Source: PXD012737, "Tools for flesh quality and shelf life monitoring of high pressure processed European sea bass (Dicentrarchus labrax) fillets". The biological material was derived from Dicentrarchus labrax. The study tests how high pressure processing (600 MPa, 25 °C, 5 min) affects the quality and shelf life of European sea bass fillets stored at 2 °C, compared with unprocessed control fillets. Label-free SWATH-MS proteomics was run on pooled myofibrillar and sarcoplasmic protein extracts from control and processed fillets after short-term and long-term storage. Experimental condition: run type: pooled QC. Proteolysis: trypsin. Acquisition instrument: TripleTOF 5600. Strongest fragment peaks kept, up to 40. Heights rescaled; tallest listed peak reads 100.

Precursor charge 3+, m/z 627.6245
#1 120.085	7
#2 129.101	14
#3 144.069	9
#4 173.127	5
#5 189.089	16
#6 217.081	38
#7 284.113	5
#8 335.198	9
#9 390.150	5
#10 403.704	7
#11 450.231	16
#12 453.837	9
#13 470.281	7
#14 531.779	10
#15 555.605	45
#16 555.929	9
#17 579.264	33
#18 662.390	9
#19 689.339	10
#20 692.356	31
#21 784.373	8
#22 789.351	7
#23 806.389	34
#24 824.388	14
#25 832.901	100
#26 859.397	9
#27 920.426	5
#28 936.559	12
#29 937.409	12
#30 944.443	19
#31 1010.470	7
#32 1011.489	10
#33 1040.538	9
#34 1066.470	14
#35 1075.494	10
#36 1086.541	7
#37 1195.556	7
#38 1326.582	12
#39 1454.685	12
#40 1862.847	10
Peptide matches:
* DTPLKMEEMNLEDSTK (confident)
Modified residues: none; Elemental formula: C77H129N19O31S2; Theoretical neutral mass: 1879.8543 Da; Precursor mass error: -1.4 ppm; Backbone bonds with an ion: 8 of 15; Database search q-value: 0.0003; Measured neutral mass: 1879.852 Da; Stretches of unproven order: D1-T2, L4-E7, E12-D13, S14-K16
Fragment assignments:
129.101,y1-H2O+
189.089,a2+
217.081,b2+
335.198,y3+
403.704,y7++
470.281,internal-PLKM
555.605,y14+++
579.264,y5+
692.356,y6+
784.373,y13++
789.351,y7-NH3+
806.389,y7+
824.388,y14-NH3++
832.901,y14++
944.443,b8+
1066.470,y9+
1075.494,b9+